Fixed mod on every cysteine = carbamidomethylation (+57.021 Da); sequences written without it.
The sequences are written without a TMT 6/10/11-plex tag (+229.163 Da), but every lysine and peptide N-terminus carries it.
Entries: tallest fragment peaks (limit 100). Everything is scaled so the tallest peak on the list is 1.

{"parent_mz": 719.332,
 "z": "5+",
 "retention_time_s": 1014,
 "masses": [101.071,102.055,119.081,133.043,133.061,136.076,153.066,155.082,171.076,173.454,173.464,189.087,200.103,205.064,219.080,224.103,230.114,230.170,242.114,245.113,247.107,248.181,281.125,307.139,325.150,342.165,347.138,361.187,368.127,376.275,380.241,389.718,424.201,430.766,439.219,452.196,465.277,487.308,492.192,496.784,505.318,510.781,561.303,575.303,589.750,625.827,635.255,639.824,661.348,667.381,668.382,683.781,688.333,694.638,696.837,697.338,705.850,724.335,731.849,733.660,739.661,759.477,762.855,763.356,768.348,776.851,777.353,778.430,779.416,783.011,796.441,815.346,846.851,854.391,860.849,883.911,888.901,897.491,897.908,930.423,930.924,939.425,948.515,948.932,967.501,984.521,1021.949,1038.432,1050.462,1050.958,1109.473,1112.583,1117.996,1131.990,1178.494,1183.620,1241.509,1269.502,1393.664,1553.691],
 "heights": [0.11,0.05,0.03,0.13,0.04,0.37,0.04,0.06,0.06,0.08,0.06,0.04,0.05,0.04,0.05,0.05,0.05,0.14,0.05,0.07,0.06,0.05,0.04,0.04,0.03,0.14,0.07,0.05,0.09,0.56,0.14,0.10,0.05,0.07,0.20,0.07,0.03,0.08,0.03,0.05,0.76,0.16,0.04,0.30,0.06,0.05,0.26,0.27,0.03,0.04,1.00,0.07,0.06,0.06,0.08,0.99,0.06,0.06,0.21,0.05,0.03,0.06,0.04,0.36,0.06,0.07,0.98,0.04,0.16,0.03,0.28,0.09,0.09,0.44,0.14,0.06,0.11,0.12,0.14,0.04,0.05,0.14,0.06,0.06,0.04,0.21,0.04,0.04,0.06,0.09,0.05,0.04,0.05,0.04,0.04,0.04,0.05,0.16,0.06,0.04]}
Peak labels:
y1 +K 376.275
y2 +E 505.318
y3 +Y 668.382
y4 +Q 796.441
y5 +T 897.491
y6 +S 984.521
y7 +Q 1112.583
y8 +A 1183.620
b3 +GKD 759.477
b3++ 380.241
b4++ +T 430.766
b5++ +C 510.781
b6++ +E 575.303
b7++ +E 639.824
b8 +D 1393.664
b8++ 697.338
b9 +C 1553.691
b9++ 777.353
b11++ +PG 854.391
b12++ +S 897.908
b14++ +TM[+15.9949] 1021.949
b15++ +G 1050.462
b16++ +Y 1131.990
y2-H2O 487.308
y4-H2O 778.430
y4-NH3 779.416
y4-H2O++ 389.718
y6-NH3 967.501
b8-H2O++ 688.333
b9-H2O++ 768.348
b12-H2O++ 888.901
b13-H2O++ 939.425
int(PG) 155.082
int(ST-H2O) 171.076
int(ST) 189.087
int(AQ) 200.103
int(M[+15.9949]G) 205.064
int(M[+15.9949]A) 219.080
int(PGS-H2O) 224.103
int(TQ) 230.114
int(PGS) 242.114
int(M[+15.9949]AQ) 347.138
int(M[+15.9949]GY) 368.127
immonium Q 101.071
immonium E 102.055
immonium C(cam) 133.043
immonium Y 136.076
whole tag 230.170
b15++ iso1 1050.958
Matches:
1. GKDTCEEDCPGSTM[+15.9949]GYM[+15.9949]AQSTQYEK (prob. 0.99)
Modified residues: oxidation on M14 and oxidation on M17
Formula: C139[13C]12H237N34[15N]3O55S4
Intensity explained: 71%
Bonds covered: 20 of 24
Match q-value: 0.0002
From protein: A-kinase anchor protein 4 (AKAP4, Q5JQC9)
Location: 562-586
Measured neutral mass: 3591.624 Da
Residues whose order the peaks leave open: G1-D3, P10-G11, T13-M14

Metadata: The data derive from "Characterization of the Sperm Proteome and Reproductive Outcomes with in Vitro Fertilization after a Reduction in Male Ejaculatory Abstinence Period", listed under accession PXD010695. Species sampled: Homo sapiens. The study asks why semen from a short ejaculatory abstinence gives better sperm quality and IVF outcomes. Normal men gave a semen sample after 3–7 days of abstinence and a second one after 1–3 hours, and sperm proteomes and protein lysine modifications were compared between the two abstinence periods. The sample: material: sperm from semen; clinical group: normal. Protein cleavage by trypsin. Instrument: Orbitrap Fusion, HCD.